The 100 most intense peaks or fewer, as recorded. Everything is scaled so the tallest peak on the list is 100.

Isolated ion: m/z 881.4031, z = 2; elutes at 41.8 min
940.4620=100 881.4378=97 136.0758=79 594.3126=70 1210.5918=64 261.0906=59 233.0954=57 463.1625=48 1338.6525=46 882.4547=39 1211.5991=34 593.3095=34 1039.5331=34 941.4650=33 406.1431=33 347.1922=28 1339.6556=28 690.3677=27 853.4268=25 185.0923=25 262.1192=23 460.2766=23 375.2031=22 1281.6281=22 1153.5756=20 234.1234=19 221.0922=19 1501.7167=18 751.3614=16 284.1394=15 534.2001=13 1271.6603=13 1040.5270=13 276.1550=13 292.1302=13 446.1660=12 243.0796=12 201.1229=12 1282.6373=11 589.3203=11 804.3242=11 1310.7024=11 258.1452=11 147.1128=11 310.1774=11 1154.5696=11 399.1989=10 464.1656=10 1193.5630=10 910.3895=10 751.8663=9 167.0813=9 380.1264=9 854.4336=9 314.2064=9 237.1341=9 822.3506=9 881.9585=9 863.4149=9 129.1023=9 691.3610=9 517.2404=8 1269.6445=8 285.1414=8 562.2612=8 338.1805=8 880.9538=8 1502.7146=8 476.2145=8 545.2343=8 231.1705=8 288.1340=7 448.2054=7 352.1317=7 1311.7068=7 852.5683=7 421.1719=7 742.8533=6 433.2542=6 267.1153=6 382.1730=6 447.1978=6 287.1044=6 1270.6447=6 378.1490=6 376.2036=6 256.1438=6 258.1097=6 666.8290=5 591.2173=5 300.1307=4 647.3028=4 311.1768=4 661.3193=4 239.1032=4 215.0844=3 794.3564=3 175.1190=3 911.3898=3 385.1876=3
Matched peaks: 147.1128 y1 +K; 276.1550 y2 +E; 347.1922 y3 +A; 460.2766 y4 +L; 589.3203 y5 +E; 690.3677 y6 +T; 853.4268 y7 +Y; 940.4620 y8 +S; 1039.5331 y9 +V; 1153.5756 y10 +N; 1210.5918 y11 +G; 1281.6281 y12 +A; 1338.6525 y13 +G; 1501.7167 y14 +Y; 751.3614 y14²⁺; 261.0906 b2 +EM; 822.3506 b8; 129.1023 y1-H2O; 258.1452 y2-H2O; 1193.5630 y11-NH3; 661.3193 y13-NH3²⁺; 742.8533 y14-NH3²⁺; 243.0796 b2-H2O; 406.1431 b3-H2O; 463.1625 b4-H2O; 534.2001 b5-H2O; 591.2173 b6-H2O; 233.0954 a2; 221.0922 int. YG; 292.1302 int. YGA; 300.1307 int. GAGN; 352.1317 int. MYG; 136.0758 immonium Y; 464.1656 b4-H2O iso1; 751.8663 y14²⁺ iso1; 854.4336 y7 iso1; 941.4650 y8 iso1; 1154.5696 y10 iso1; 1211.5991 y11 iso1; 1282.6373 y12 iso1; 1339.6556 y13 iso1; 1502.7146 y14 iso1
Suggested sequence: EMYGAGNVSYTELAEK
Assignment confidence: 99%
Alternatives: n/a
Monoisotopic mass: 1760.7927 Da
Mass error: -0.6 ppm
Share of listed intensity explained: 59%
From protein: C-1-tetrahydrofolate synthase, cytoplasmic (PSYICH_LOCUS15104, A0A9P0GLG2)
Protein positions: 862-877
Neutral mass: 1760.792 Da
Order not shown by the fragments: E1-M2

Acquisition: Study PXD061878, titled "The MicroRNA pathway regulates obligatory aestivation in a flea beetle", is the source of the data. The sample was prepared from Psylliodes chrysocephalus. Whole bodies of four females pooled, urea/thiourea extraction, chloroform/methanol precipitation, trypsin digestion in RapiGest, C18 StageTip cleanup; nano-LC reversed phase on Q Exactive HF, data-dependent top-10 HCD, label-free quantification in MaxQuant. The sample was digested using trypsin. Fragmentation | HCD.